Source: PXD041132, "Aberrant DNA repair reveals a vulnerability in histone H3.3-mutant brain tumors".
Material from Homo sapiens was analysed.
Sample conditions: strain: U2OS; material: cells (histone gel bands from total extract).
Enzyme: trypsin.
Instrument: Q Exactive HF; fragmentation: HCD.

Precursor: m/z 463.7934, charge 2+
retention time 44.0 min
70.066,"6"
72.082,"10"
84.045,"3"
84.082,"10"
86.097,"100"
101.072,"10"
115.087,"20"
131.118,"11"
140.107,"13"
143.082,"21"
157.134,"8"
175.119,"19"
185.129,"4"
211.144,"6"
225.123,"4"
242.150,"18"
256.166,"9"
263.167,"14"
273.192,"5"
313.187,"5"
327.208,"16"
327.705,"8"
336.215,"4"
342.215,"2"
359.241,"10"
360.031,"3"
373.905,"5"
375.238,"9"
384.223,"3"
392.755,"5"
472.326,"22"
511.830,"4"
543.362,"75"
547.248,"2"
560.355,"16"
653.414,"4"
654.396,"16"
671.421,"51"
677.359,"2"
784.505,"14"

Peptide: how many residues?
8 residues in total.

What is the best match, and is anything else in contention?
- AALQALK(prop)R [high]

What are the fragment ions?
imm. L/I at 86.097, y4 at 543.362, y5 at 671.421, y3 at 472.326, b2 at 143.082, a2 at 115.087, y1 at 175.119, internal-LQ at 242.150, y5-17 at 654.396, y6 at 784.505, y2 at 359.241, imm. Q at 101.072, b3 at 256.166, y5-17^2 at 327.705, internal-AL-28 at 157.134, internal-ALQ at 313.187, y6^2 at 392.755, y5^2 at 336.215, internal-AL at 185.129, imm. Q-17 at 84.045, b4 at 384.223, y2-17 at 342.215

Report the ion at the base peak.
The peak at m/z 86.097 is the ion imm. L/I, which here means the immonium ion of leucine or isoleucine.

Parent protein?
Charged multivesicular body protein 4b (CHMP4B, Q9H444), residues 64 to 71 (not unique: other genes encoding it, 2).

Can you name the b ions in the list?
b2, b3 and b4.